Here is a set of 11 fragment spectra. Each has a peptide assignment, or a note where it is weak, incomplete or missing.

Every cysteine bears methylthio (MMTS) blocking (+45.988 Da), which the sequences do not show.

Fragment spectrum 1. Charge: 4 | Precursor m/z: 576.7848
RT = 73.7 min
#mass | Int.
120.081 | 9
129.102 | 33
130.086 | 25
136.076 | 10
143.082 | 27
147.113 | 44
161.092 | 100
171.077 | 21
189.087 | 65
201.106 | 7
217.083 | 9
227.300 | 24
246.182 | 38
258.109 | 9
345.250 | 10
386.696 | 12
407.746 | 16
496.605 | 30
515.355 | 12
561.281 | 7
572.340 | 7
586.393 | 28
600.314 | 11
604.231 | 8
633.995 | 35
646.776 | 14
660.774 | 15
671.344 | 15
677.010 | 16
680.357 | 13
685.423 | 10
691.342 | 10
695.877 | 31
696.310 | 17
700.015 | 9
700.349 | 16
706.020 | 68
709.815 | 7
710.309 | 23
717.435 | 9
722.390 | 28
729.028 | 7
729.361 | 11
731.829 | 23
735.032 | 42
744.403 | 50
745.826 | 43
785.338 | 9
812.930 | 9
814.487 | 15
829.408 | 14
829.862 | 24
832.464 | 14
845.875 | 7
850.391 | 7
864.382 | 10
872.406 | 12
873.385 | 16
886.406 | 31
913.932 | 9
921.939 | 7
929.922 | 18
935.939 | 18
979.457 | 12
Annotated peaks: nothing assigned
Putative peptide: unknown

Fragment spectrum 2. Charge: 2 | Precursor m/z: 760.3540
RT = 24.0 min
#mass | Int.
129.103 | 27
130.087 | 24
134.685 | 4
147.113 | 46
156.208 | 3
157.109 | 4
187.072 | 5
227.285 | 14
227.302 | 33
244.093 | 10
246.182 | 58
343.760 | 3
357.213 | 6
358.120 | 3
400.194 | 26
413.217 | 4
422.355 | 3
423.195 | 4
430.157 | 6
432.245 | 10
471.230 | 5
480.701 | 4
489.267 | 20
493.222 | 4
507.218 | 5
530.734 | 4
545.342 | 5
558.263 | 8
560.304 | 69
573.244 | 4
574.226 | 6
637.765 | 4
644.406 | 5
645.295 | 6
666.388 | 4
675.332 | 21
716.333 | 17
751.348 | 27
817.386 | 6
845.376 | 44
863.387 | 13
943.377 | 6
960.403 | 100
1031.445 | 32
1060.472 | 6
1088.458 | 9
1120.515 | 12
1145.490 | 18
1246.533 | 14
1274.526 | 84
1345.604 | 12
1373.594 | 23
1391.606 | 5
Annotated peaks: [(147.113, "y1 +K"), (246.182, "y2 +V"), (432.245, "y4 +GE"), (489.267, "y5 +G"), (560.304, "y6 +A"), (675.332, "y7 +N(deam)"), (1120.515, "y12"), (400.194, "b3 +RQD"), (471.230, "b4 +A"), (558.263, "b5 +S"), (645.295, "b6 +S"), (716.333, "b7 +A"), (845.376, "b8 +E"), (423.195, "b8 2+"), (960.403, "b9 +N(deam)"), (480.701, "b9 2+"), (1031.445, "b10 +A"), (1088.458, "b11 +G"), (1145.490, "b12 +G"), (573.244, "b12 2+"), (1274.526, "b13 +E"), (637.765, "b13 2+"), (1373.594, "b14 +V"), (129.103, "y1-H2O"), (130.087, "y1-NH3"), (357.213, "y3-H2O"), (943.377, "b9-NH3"), (507.218, "b10-H2O 2+"), (817.386, "a8"), (1060.472, "a11"), (1246.533, "a13"), (1345.604, "a14"), (751.348, "precursor-H2O 2+"), (187.072, "internal DA"), (244.093, "internal QD")]
Putative peptide: RQDASSAEN(deam)AGGEVK
Posterior probability: 99%
Other candidates: -

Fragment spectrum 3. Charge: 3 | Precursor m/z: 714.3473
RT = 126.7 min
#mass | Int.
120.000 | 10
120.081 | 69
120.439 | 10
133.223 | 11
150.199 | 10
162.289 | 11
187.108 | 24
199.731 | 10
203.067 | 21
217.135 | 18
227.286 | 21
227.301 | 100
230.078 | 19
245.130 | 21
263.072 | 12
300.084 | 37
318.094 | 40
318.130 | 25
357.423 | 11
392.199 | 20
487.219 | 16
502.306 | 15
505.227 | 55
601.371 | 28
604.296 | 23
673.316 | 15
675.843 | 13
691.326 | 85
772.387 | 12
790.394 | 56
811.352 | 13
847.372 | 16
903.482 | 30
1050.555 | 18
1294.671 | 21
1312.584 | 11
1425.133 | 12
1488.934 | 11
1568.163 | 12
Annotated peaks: [(505.227, "y5"), (604.296, "y6 +V"), (691.326, "y7 +S"), (790.394, "y8 +V"), (903.482, "y9 +L"), (1050.555, "y10 +F"), (1294.671, "y12 +PF"), (203.067, "b2 +DS"), (318.094, "b3 +D"), (847.372, "b8"), (487.219, "y5-H2O"), (673.316, "y7-H2O"), (772.387, "y8-H2O"), (300.084, "b3-H2O"), (187.108, "internal VS"), (217.135, "internal PF-CO"), (245.130, "internal PF"), (318.130, "internal TTD"), (392.199, "internal PFF"), (120.081, "imm. F")]
Putative peptide: DSDLTTDVPFFLVSVS(-h2o)SDSK
Posterior probability: 10%
Other candidates: DSDLTTDVPFFLVSVSS(-h2o)DSK, probability 10%; DSDLTTDVPFFLVSVSSDS(-h2o)K, probability 10%; DSDLTTDVPFFLVSVSSD(-h2o)SK, probability 10%; something else, probability 60%
Same sequence; the site is what is uncertain.

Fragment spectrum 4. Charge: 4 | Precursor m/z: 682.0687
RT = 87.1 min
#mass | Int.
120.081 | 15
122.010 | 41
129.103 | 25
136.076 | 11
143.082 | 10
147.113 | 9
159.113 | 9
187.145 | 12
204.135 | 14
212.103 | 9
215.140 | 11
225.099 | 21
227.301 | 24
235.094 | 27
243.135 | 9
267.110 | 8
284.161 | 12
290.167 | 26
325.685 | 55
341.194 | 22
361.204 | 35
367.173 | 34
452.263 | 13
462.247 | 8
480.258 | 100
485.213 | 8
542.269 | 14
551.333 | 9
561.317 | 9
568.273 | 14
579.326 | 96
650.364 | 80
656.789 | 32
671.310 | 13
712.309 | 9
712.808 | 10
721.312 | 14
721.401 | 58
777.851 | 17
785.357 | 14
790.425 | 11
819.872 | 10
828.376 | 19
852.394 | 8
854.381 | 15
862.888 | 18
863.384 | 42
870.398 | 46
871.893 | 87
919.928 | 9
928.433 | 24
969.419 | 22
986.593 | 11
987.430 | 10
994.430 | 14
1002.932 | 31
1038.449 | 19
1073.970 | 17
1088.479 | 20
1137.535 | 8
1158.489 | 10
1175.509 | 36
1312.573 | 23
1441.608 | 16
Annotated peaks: [(147.113, "y1 +K"), (204.135, "y2 +G"), (341.194, "y3 +H"), (542.269, "y5 +SN"), (671.310, "y6 +E"), (785.357, "y7 +N"), (987.430, "y8 +W(ox)"), (1088.479, "y9 +T"), (1175.509, "y10 +S"), (1312.573, "y11 +H"), (656.789, "y11 2+"), (1441.608, "y12 +E"), (721.312, "y12 2+"), (777.851, "y13 2+ +I"), (828.376, "y14 2+ +T"), (871.893, "y15 2+ +S"), (928.433, "y16 2+ +I"), (1002.932, "y17 2+ +C"), (1038.449, "y18 2+ +A"), (1073.970, "y19 2+ +A"), (225.099, "b2 +HS"), (367.173, "b4 +AA"), (480.258, "b5 +L"), (579.326, "b6 +V"), (290.167, "b6 2+"), (650.364, "b7 +A"), (325.685, "b7 2+"), (721.401, "b8 +A"), (361.204, "b8 2+"), (870.398, "b9 +C"), (129.103, "y1-H2O"), (969.419, "y8-H2O"), (485.213, "y8-H2O 2+"), (1158.489, "y10-NH3"), (712.309, "y12-H2O 2+"), (862.888, "y15-H2O 2+"), (919.928, "y16-NH3 2+"), (462.247, "b5-H2O"), (561.317, "b6-H2O"), (852.394, "b9-H2O"), (452.263, "a5"), (551.333, "a6"), (143.082, "internal AA"), (187.145, "internal TI-CO"), (215.140, "internal TI"), (243.135, "internal IE"), (267.110, "internal EH"), (712.808, "y12-H2O 2+ iso1")]
Putative peptide: HSAALVAACISTIEHSTW(ox)NESNHGK
Posterior probability: 90%
Other candidates: -

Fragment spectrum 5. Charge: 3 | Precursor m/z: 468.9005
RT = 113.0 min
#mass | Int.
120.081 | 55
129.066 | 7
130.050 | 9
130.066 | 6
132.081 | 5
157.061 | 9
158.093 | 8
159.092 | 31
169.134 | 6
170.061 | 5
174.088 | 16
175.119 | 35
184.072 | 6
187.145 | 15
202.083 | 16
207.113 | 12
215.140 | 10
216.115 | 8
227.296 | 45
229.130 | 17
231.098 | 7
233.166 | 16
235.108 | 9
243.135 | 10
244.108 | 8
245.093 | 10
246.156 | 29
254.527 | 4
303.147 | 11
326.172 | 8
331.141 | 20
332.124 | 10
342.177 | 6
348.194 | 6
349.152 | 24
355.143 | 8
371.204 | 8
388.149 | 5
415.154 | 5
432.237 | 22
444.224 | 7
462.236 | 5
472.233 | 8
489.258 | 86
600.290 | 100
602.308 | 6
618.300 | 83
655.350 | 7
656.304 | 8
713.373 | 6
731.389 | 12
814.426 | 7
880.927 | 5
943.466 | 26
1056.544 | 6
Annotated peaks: nothing assigned
Putative peptide: none found

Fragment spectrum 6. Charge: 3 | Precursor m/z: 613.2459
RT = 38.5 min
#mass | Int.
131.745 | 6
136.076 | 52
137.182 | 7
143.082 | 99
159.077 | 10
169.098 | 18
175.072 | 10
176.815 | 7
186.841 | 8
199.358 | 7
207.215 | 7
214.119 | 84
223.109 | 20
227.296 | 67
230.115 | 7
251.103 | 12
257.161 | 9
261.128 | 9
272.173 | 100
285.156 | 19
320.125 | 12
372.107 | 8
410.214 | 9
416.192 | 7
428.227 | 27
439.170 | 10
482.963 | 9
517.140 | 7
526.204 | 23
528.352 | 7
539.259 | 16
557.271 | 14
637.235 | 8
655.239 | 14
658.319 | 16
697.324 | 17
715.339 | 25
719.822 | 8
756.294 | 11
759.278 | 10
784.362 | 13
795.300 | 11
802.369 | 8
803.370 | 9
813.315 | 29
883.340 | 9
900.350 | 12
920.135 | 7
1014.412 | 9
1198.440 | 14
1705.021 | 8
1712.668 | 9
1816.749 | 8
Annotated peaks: [(272.173, "y2 +PR"), (439.170, "y3 +S(ph)"), (526.204, "y4 +S"), (655.239, "y5 +E"), (756.294, "y6 +T"), (813.315, "y7 +G"), (900.350, "y8 +S"), (143.082, "b2 +AA"), (214.119, "b3 +A"), (285.156, "b4 +A"), (428.227, "y4-H3PO4"), (557.271, "y5-H3PO4"), (637.235, "y5-H2O"), (658.319, "y6-H3PO4"), (715.339, "y7-H3PO4"), (795.300, "y7-H2O"), (802.369, "y8-H3PO4"), (1198.440, "y11-H2O"), (257.161, "a4"), (159.077, "internal AS"), (175.072, "internal SS"), (223.109, "internal SY-CO"), (230.115, "internal AAS"), (251.103, "internal SY"), (136.076, "imm. Y")]
Putative peptide: AAAASSYSDNSGTESS(ph)PR
Posterior probability: 99%
Other candidates: -

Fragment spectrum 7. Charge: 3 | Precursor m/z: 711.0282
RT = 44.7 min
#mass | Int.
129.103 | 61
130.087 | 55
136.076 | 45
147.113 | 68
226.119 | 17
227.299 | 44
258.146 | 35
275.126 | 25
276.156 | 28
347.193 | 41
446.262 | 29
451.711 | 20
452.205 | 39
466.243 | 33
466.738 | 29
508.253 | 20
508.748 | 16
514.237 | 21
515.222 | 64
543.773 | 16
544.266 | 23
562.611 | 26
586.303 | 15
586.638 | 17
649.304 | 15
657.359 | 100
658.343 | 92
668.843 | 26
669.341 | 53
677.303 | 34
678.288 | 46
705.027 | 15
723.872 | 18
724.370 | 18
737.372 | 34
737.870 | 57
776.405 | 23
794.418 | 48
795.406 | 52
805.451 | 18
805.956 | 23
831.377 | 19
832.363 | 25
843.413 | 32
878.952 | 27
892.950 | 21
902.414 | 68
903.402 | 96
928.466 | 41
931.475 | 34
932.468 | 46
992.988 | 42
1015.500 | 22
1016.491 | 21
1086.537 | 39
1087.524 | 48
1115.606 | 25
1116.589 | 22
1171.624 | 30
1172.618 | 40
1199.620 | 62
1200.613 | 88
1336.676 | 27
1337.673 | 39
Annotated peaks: [(147.113, "y1 +K"), (276.156, "y2 +E"), (347.193, "y3 +A"), (446.262, "y4 +V"), (657.359, "y6 +PN"), (794.418, "y7 +H"), (931.475, "y8 +H"), (466.243, "y8 2+"), (1115.606, "y10 +AI"), (515.222, "b4"), (678.288, "b5 +Y"), (832.363, "b7 +PG"), (903.402, "b8 +A"), (452.205, "b8 2+"), (1016.491, "b9 +I"), (508.748, "b9 2+"), (1087.524, "b10 +A"), (544.266, "b10 2+"), (1200.613, "b11 +I"), (1337.673, "b12 +H"), (669.341, "b12 2+"), (737.870, "b13 2+ +H"), (843.413, "b15 2+ +PN"), (892.950, "b16 2+ +V"), (928.466, "b17 2+ +A"), (992.988, "b18 2+ +E"), (129.103, "y1-H2O"), (130.087, "y1-NH3"), (258.146, "y2-H2O"), (776.405, "y7-H2O"), (1172.618, "a11"), (705.027, "precursor-H2O 3+"), (226.119, "internal PGA"), (275.126, "internal HH"), (136.076, "imm. Y")]
Putative peptide: RDQN(deam)YPGAIAIHHPNVAEK
Posterior probability: 65%
Other candidates: RDQ(deam)NYPGAIAIHHPNVAEK, probability 25%; RDQNYPGAIAIHHPN(deam)VAEK, probability 5%
Same sequence; the site is what is uncertain.

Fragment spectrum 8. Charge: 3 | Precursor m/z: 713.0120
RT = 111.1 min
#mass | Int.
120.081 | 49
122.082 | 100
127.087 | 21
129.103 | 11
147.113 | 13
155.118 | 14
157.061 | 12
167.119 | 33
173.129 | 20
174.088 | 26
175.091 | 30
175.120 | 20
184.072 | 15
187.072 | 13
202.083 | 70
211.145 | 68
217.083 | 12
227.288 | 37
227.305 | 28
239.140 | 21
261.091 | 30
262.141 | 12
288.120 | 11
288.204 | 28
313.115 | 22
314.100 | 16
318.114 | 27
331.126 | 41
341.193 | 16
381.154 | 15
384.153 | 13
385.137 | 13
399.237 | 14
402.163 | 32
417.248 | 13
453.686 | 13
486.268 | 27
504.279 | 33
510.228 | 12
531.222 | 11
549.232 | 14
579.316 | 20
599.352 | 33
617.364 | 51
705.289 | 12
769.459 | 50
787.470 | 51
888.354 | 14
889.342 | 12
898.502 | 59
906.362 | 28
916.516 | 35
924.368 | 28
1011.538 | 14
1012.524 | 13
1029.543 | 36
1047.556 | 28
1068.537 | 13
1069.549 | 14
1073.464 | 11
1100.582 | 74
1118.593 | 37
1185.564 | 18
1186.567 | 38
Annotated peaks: [(175.120, "y1 +R"), (288.204, "y2 +L"), (417.248, "y3 +E"), (504.279, "y4 +S"), (617.364, "y5 +L"), (787.470, "y7 +GI"), (916.516, "y8 +E"), (1047.556, "y9 +M"), (1118.593, "y10 +A"), (202.083, "b2 +NS"), (331.126, "b3 +E"), (402.163, "b4 +A"), (549.232, "b5 +F"), (906.362, "b9"), (399.237, "y3-H2O"), (486.268, "y4-H2O"), (599.352, "y5-H2O"), (769.459, "y7-H2O"), (898.502, "y8-H2O"), (1029.543, "y9-H2O"), (1100.582, "y10-H2O"), (184.072, "b2-H2O"), (313.115, "b3-H2O"), (314.100, "b3-NH3"), (384.153, "b4-H2O"), (385.137, "b4-NH3"), (531.222, "b5-H2O"), (705.289, "b7-H2O"), (888.354, "b9-H2O"), (889.342, "b9-NH3"), (1073.464, "b11-NH3"), (174.088, "a2"), (187.072, "internal EG"), (217.083, "internal SE"), (261.091, "internal ME"), (288.120, "internal SEA"), (318.114, "internal MEG"), (120.081, "imm. F")]
Putative peptide: NSEAFSSNS(-h2o)IAMEGILSELR
Posterior probability: 30%
Other candidates: NSEAFSS(-h2o)NSIAMEGILSELR, probability 30%; NSEAFS(-h2o)SNSIAMEGILSELR, probability 30%
Same sequence; the site is what is uncertain.

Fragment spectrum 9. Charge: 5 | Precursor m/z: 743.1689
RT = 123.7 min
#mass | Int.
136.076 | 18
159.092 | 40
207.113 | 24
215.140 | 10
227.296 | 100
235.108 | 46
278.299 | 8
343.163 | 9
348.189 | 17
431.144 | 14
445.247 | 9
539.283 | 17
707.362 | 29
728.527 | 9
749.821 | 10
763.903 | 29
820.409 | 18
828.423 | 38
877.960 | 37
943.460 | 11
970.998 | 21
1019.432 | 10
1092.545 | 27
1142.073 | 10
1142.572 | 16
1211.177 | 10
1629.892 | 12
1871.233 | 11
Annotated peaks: [(707.362, "y13 2+"), (763.903, "y14 2+ +I"), (828.423, "y15 2+ +E"), (877.960, "y16 2+ +V"), (970.998, "y17 2+ +W"), (1092.545, "y19 2+ +DQ"), (1142.073, "y20 2+ +V"), (235.108, "b2 +AY"), (348.189, "b3 +I"), (445.247, "b4 +P"), (207.113, "a2"), (343.163, "internal VDQ"), (431.144, "internal N(deam)GEE"), (539.283, "internal PVDQV"), (136.076, "imm. Y"), (159.092, "imm. W"), (1142.572, "y20 2+ iso1")]
Putative peptide: AYIPVDQVIN(deam)GEEVDQWVEILDNDRNPIQGGSK
Posterior probability: 80%
Other candidates: something else, probability 20%

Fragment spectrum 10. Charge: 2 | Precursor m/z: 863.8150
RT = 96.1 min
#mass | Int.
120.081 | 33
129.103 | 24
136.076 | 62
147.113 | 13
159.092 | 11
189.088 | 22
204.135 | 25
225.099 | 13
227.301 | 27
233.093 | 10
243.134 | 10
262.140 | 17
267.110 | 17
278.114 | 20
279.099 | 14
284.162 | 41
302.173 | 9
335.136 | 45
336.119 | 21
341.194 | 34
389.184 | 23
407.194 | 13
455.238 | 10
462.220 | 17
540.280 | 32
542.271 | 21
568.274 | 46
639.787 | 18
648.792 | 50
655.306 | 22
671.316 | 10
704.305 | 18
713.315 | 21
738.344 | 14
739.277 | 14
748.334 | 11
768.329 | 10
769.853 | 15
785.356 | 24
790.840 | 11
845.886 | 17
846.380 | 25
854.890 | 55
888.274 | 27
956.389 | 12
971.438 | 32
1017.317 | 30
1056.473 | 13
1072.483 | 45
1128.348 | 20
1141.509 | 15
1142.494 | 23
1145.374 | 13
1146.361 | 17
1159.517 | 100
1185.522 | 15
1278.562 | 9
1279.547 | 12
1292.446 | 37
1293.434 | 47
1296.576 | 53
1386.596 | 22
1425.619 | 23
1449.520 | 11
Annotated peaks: [(147.113, "y1 +K"), (262.140, "y2 +D"), (462.220, "y4 +AE"), (739.277, "y6 +CQ"), (888.274, "y7 +C"), (1017.317, "y8 +E"), (1146.361, "y9 +Q(deam)"), (1293.434, "y10 +F"), (1449.520, "y12 +GV"), (278.114, "b2 +YN"), (335.136, "b3 +G"), (129.103, "y1-H2O"), (1128.348, "y9-H2O"), (120.081, "imm. F"), (136.076, "imm. Y")]
Putative peptide: YNGVFQ(deam)ECCQAEDK
Posterior probability: 60%
Other candidates: YN(deam)GVFQECCQAEDK, probability 35%
Same sequence; the site is what is uncertain.

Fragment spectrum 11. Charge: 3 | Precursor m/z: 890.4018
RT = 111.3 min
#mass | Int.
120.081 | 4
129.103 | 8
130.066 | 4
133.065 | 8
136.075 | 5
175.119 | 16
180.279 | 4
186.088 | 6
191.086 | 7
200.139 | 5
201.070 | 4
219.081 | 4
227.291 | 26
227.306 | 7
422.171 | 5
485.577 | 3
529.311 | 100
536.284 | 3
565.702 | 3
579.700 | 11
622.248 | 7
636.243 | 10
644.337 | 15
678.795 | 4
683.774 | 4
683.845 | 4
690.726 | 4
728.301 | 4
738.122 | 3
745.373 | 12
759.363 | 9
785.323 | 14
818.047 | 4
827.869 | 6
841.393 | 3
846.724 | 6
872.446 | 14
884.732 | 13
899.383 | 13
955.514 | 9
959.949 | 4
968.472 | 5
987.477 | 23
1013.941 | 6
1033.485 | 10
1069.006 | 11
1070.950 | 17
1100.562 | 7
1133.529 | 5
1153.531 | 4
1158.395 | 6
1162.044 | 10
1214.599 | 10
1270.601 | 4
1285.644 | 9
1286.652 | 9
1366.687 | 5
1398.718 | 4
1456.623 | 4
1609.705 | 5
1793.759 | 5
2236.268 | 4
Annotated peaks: [(175.119, "y1 +R"), (529.311, "y5"), (644.337, "y6 +D"), (759.363, "y7 +D"), (872.446, "y8 +L"), (987.477, "y9 +D"), (1100.562, "y10 +L"), (1214.599, "y11 +N"), (1285.644, "y12 +A"), (1398.718, "y13 +I"), (1033.485, "y19 2+"), (1069.006, "y20 2+ +A"), (846.724, "y24 3+"), (219.081, "b2 +MS"), (1158.395, "b11"), (201.070, "b2-H2O"), (191.086, "a2"), (884.732, "precursor-NH3 3+"), (186.088, "internal GQ"), (1286.652, "y12 iso1")]
Putative peptide: MSEGQAMQAGELIANLDLDDPSAVR, carrying a potassium ion in place of a proton (+37.956 Da) at an undetermined site
Posterior probability: 90%
Other candidates: -

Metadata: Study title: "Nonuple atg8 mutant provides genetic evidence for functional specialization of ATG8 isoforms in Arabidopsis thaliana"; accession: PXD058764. The biological material was derived from Arabidopsis thaliana. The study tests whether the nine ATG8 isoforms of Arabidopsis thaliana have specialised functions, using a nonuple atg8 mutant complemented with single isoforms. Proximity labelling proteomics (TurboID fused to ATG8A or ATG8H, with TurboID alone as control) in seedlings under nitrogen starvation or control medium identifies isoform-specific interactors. The digestion used trypsin. Tandem mass spectra were obtained on Orbitrap Exploris 480 by means of HCD fragmentation.